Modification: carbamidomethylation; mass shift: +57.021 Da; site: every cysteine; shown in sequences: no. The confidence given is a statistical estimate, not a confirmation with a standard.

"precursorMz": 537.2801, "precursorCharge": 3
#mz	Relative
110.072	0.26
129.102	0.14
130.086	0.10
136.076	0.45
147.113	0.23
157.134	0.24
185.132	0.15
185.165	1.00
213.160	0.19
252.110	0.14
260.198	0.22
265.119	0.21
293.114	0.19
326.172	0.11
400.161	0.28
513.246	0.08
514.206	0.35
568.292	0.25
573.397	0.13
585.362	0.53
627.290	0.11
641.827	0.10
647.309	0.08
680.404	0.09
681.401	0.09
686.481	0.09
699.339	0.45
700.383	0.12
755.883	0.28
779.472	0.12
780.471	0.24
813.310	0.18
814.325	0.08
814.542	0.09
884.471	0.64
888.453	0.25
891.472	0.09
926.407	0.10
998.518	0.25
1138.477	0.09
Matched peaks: 147.11 y_1+ +K, 260.20 y_2+ +I, 585.36 y_5+ +PVE, 700.38 y_6+ +D, 884.47 y_8+ +PS, 998.52 y_9+ +N, 568.29 y_10++ +H, 641.83 y_11++ +F, 699.34 y_12++ +D, 755.88 y_13++ +I, 213.16 b_2+ +VI, 129.10 y_1-H2O+, 130.09 y_1-NH3+, 185.17 a_2+, 252.11 int HN, 326.17 int PVE, 400.16 int DFH, 513.25 int IDFH, 514.21 int DFHN, 110.07 immonium H
Ranked matches:
1. VIDFHNPSDPVEIK 99%
Chemical formula: C73H112N18O23
Mass error: +2.3 ppm
Backbone bonds with an ion: 10 of 13
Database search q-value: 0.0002
Protein: Peptidyl-prolyl cis-trans isomerase FKBP10 (Fkbp10, Q61576)
Residues the ladder does not order: P7-S8, P10-E12

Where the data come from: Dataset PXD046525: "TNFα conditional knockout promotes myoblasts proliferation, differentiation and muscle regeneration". The sample was taken from Mus musculus. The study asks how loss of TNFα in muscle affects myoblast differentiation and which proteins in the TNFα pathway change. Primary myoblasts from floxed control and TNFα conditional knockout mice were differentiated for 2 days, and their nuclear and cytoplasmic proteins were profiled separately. Conditions of this sample: material: primary myoblasts; genotype: floxed control (Tnf flox); time: 2 days differentiation; extract: cytoplasmic protein fraction. Protease for the digest: trypsin. Fragmentation was carried out by HCD, with Orbitrap Exploris 480 as the instrument.